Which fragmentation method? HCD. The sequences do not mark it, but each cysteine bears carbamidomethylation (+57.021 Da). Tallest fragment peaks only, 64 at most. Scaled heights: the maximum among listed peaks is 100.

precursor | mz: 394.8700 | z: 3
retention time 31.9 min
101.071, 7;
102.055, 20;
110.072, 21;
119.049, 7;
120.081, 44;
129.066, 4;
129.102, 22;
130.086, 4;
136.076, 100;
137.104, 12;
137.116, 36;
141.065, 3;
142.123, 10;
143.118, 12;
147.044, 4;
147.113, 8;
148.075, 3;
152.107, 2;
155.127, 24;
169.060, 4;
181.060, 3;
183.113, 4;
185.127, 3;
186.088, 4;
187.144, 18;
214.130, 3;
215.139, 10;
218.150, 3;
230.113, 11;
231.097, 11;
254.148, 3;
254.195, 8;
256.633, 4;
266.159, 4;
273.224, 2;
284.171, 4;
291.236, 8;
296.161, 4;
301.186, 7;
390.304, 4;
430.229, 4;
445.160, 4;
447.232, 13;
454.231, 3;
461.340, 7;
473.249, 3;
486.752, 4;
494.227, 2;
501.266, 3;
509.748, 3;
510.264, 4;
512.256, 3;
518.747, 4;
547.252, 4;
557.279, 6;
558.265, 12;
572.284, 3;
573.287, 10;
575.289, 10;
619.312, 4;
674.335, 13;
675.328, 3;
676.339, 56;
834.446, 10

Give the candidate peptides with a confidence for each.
{"M[Oxidation]LFVTQYHK": 0.99}

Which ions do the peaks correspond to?
y1 +K 147.113; y2 +H 284.171; y3 +Y 447.232; y4 +Q 575.289; y5 +T 676.339; b8++ 518.747; y1-H2O 129.102; y1-NH3 130.086; y2-H2O 266.159; y4-H2O 557.279; y4-NH3 558.265; TQ internal 230.113; imm(Q) 101.071; imm(H) 110.072; imm(F) 120.081; imm(Y) 136.076

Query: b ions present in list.
b8.